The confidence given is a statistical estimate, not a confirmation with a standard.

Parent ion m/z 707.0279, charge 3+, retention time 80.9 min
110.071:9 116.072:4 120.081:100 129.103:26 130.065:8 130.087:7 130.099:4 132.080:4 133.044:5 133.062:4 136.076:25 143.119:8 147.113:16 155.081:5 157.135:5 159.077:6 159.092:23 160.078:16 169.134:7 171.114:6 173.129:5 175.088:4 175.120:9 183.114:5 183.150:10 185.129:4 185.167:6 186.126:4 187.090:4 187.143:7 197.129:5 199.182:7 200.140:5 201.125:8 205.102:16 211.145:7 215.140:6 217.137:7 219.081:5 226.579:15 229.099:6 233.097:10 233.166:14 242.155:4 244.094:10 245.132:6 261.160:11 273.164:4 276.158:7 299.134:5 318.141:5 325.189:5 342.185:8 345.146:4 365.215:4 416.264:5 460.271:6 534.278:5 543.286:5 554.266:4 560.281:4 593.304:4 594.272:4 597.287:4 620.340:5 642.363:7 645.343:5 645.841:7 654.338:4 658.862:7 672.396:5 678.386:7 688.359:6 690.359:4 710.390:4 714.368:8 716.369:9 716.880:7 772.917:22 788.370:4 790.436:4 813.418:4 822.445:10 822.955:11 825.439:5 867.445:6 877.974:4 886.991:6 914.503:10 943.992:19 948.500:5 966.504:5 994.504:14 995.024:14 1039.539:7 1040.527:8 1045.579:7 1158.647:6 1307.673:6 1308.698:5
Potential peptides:
1) MTDQVLDSIREELEALEK, probability 99%
Mods: none | Formula: C89H151N23O34S | Calculated mass: 2118.0515 Da | Mass error: +4.9 ppm
Identified fragments: y1-H2O = 129.103 | y13(2+) = 772.917 | y16(2+) = 943.992 | y1 = 147.113 | a2 = 205.102 | y17(2+) = 994.504 | y14(2+) = 822.445 | b2 = 233.097 | y12(2+) = 716.369 | y1-NH3 = 130.087 | y2 = 276.158 | y11(2+) = 658.862 | y4 = 460.271 | y15-NH3(2+) = 877.974

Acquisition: Species of origin: Arabidopsis thaliana. Conditions of this sample: strain: Col-0; genotype: wild type; treatment: 15N metabolic labelling. Digest: trypsin. Acquisition: HCD on Orbitrap Exploris 240.